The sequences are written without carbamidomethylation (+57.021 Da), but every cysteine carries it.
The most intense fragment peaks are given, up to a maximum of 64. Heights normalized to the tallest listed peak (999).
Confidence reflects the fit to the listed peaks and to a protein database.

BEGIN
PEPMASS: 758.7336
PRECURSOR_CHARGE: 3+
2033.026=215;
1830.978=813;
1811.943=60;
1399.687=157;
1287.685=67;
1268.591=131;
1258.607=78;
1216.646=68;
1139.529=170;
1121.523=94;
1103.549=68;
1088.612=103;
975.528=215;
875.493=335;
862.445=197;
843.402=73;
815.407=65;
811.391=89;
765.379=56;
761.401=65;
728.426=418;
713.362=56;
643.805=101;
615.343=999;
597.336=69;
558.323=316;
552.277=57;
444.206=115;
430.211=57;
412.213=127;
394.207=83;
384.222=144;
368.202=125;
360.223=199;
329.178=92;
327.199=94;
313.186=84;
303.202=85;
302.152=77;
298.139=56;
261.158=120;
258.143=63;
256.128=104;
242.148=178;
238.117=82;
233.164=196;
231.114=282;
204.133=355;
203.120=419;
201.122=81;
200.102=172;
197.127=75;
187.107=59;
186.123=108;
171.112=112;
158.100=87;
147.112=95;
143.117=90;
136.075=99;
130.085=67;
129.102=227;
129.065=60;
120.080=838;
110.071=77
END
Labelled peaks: 120.080: Imm-F, 129.065: b2, 129.102: y1-H2O, 130.085: y1-NH3, 143.117: int GL-CO, 147.112: y1, 171.112: int GL, 186.123: y2-H2O, 187.107: y2-NH3, 201.122: int LS, 204.133: y2, 233.164: int FL-CO, 238.117: int GPT-H2O, 242.148: b3, 256.128: int GPT, 258.143: int GLS, 261.158: int FL, 303.202: y3, 329.178: b4, 360.223: y4, 368.202: int PNR, 412.213: int PTGVG, 444.206: b5, 558.323: y6, 597.336: y7-H2O, 615.343: y7, 643.805: b13++, 728.426: y8, 875.493: y9, 1121.523: b12-H2O, 1139.529: b12, 1268.591: b13-H2O, 1399.687: b14, 1830.978: y18, 2033.026: y20
Best match: AGLSDPNRPSGSFLFLGPTGVGK
Chance of being right: 99%
Modifications: none; Calculated monoisotopic mass: 2273.1804 Da; Mass error: -0.6 ppm; Neutral mass: 2273.179 Da

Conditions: The proteins were cleaved with trypsin. The measurements were made on Q Exactive. Charge deconvolution was applied to those fragments whose charge was readable.